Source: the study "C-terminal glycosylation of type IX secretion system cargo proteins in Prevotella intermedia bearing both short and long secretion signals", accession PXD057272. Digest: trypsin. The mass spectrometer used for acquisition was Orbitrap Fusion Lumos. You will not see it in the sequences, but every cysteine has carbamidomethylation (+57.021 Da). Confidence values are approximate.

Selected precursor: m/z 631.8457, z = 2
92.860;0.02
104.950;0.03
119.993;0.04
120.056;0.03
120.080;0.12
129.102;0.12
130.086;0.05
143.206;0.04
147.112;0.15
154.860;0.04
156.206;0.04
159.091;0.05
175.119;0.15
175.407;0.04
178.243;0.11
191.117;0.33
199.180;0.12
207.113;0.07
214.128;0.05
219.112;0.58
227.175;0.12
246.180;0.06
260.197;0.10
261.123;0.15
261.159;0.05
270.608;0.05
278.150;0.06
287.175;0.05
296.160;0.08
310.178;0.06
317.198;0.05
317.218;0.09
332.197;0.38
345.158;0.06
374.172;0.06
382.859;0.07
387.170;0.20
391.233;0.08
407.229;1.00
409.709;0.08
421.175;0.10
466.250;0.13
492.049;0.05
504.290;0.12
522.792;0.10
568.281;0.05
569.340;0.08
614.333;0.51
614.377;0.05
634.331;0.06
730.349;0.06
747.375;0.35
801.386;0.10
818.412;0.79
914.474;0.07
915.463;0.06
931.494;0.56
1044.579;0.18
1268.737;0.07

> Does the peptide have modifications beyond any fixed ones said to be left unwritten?
No, none.

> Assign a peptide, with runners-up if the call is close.
AFILANESNKR
Estimated probability: 0.99

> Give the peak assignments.
120.080 = immonium F; 175.119 = y1; 191.117 = a2; 199.180 = int IL-CO; 219.112 = b2; 227.175 = int IL; 261.159 = int FI; 332.197 = b3; 409.709 = y7(2+); 466.250 = y8(2+); 504.290 = y4; 522.792 = y9(2+); 730.349 = y6-NH3; 747.375 = y6; 801.386 = y7-NH3; 818.412 = y7; 914.474 = y8-NH3; 931.494 = y8; 1044.579 = y9

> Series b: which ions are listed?
b2 and b3.

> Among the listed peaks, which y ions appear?
y1, y4, y6, y7, y8 and y9.

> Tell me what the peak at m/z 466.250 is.
The peak at m/z 466.250 is the ion y8(2+), which here means the last 8 residues (LANESNKR), charge 2+.

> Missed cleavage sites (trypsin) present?
Missed after K10; count 1.